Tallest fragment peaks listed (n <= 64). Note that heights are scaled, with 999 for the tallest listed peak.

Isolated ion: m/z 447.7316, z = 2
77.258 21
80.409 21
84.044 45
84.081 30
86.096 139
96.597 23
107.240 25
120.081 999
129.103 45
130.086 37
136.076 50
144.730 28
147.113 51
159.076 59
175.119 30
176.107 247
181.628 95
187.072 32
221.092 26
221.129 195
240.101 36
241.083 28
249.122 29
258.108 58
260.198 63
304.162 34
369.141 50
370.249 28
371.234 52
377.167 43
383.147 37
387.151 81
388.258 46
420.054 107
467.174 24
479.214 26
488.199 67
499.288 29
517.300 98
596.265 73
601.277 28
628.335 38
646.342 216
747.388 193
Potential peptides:
1. FTEEQLK (0.99)
Modifications: none
Formula: C40H63N9O14
Calculated mass: 893.4494 Da
Share of listed intensity explained: 71%
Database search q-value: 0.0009
Taxon: Arabidopsis thaliana
Fragment ions:
147.113  y1
260.198  y2
388.258  y3
517.300  y4
646.342  y5
747.388  y6
249.122  b2
129.103  y1-H2O
130.086  y1-NH3
371.234  y3-NH3
499.288  y4-H2O
628.335  y5-H2O
221.129  a2
240.101  internal-EQ-H2O
258.108  internal-EQ
369.141  internal-EEQ-H2O
387.151  internal-EEQ
488.199  internal-TEEQ
84.044  Imm-E-H2O
84.081  Imm-K-NH3
86.096  Imm-L/I
120.081  Imm-F

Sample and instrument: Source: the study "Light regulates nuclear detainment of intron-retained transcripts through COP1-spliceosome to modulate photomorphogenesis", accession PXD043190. Sample species: Arabidopsis thaliana. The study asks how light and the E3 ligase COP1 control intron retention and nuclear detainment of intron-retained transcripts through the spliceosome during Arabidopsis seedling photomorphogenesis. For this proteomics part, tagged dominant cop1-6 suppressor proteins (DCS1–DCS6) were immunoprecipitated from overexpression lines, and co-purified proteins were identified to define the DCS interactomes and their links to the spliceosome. Recorded for this sample: genotype: DCS3 overexpression (HA tag); treatment: immunoprecipitation bait DCS3 (HA tag). Enzymatic digestion was performed using trypsin. Mass spectrometer Orbitrap Fusion, fragmentation HCD.